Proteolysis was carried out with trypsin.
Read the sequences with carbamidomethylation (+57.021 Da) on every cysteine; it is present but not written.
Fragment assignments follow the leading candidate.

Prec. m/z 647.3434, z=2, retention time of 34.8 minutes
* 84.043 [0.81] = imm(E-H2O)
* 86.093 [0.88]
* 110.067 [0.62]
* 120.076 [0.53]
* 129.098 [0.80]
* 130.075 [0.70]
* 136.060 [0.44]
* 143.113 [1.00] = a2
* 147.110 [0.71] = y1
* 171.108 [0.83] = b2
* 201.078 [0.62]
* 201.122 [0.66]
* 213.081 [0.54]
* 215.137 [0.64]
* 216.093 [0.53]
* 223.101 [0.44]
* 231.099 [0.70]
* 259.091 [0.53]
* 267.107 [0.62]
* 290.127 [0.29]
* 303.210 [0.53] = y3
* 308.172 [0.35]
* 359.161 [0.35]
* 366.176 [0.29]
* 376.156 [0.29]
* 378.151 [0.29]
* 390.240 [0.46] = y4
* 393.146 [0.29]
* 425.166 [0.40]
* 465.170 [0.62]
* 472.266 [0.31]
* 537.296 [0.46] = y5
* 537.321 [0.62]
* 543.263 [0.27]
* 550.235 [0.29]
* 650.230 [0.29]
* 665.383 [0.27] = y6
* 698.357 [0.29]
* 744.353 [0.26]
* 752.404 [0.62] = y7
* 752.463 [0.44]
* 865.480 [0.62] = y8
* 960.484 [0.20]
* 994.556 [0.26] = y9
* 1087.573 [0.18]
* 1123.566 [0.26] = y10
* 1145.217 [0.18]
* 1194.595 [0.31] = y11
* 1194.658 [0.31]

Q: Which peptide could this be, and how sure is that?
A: VAEELSQFSGVK
Confidence: 99%
Also possible: none found

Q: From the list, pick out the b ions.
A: b2.

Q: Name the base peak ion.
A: The signal at m/z 143.113 is annotated a2: the first 2 residues (VA), charge 1+, minus CO.

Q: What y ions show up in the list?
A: y1, y3, y4, y5, y6, y7, y8, y9, y10 and y11.